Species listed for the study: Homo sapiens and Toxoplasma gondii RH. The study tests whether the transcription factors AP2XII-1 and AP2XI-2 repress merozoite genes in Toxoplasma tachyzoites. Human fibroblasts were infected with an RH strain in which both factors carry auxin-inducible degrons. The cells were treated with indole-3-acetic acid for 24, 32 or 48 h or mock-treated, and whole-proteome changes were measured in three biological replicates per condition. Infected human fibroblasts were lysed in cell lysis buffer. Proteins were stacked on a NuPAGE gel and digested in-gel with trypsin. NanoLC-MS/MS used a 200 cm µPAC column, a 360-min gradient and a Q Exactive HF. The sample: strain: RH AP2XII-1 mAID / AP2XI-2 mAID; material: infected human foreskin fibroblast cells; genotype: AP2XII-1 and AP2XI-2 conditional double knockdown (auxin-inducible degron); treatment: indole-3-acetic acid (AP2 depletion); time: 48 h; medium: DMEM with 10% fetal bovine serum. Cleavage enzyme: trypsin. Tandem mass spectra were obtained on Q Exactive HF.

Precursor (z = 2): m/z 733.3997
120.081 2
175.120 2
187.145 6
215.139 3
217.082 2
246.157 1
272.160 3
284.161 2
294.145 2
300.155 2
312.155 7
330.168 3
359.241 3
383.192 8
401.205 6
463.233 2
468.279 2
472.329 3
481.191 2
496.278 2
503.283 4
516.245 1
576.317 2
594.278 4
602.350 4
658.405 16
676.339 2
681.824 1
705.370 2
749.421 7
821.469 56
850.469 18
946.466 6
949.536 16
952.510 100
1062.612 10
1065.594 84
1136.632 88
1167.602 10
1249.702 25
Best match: ESIALMYWLLAR, probability 99%
Modifications: none | Monoisotopic mass: 1464.7799 Da | Intensity explained: 75% | Source protein: Small ribosomal subunit protein uS2 (Q8MPF7) | Organism: Toxoplasma gondii | Observed mass: 1464.785 Da | Order not fixed by the main ion series: E1-S2
Labelled peaks:
175.120: y1
246.157: y2
359.241: y3
472.329: y4
658.405: y5
821.469: y6
952.510: y7
1065.594: y8
1136.632: y9
217.082: b2
330.168: b3
401.205: b4
312.155: b3-H2O
383.192: b4-H2O
496.278: b5-H2O
463.233: internal YWL
481.191: internal MYW
576.317: internal YWLL
594.278: internal LMYW
Likely also present: TLGEIVTFVADAVK, charge 2, m/z 731.91; its peaks: b2 215.139, b3 272.160, y5 503.283, y6 602.350, y7 749.421, y8 850.469, y9 949.536